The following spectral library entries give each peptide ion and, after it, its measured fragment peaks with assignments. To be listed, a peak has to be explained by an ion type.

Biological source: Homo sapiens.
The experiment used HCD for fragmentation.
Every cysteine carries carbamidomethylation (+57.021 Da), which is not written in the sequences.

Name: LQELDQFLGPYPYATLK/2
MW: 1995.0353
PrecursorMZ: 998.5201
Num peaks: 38
129.102 6 y1-H2O
147.112 7 y1
215.138 2 int(TL)
225.122 8 b2-NH3
242.149 40 b2
244.091 3 int(DQ)
258.106 10 int(QE)
260.195 3 y2
354.162 6 b3-NH3
357.175 6 int(LDQ)
361.243 10 y3
371.190 32 b3
391.159 3 int(DQF)
415.196 6 int(GPYP)
432.280 11 y4
484.272 8 b4
486.215 11 int(QELD)
504.240 6 int(LDQF)
581.291 2 b5-H2O
599.304 8 b5
692.395 49 y6
709.350 3 b6-H2O
856.422 3 b7-H2O
857.405 3 b7-NH3
874.431 13 b7
952.508 36 y8
970.478 3 b8-NH3
987.506 3 b8
991.516 6 y9-H2O
1009.529 100 y9
1122.612 44 y10
1269.684 23 y11
1380.710 6 y12-NH3
1397.748 5 y12
1398.754 6 y12 13C
1512.758 15 y13
1625.849 7 y14
1754.894 3 y15
Certainty: 0.99

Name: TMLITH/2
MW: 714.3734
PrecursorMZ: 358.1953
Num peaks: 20
110.072 24 immonium H
156.077 88 y1
199.181 8 int(LI-CO)
205.101 80 a2
215.085 2 b2-H2O
215.140 2 int(IT)
217.138 7 int(ML-CO)
227.176 7 int(LI)
233.096 21 b2
239.114 35 y2-H2O
245.132 4 int(ML)
257.125 100 y2
307.671 1 y5^2+
328.223 4 int(LIT)
346.181 2 b3
352.199 4 y3-H2O
370.210 25 y3
465.283 7 y4-H2O
483.294 60 y4
614.334 10 y5
Certainty: 0.98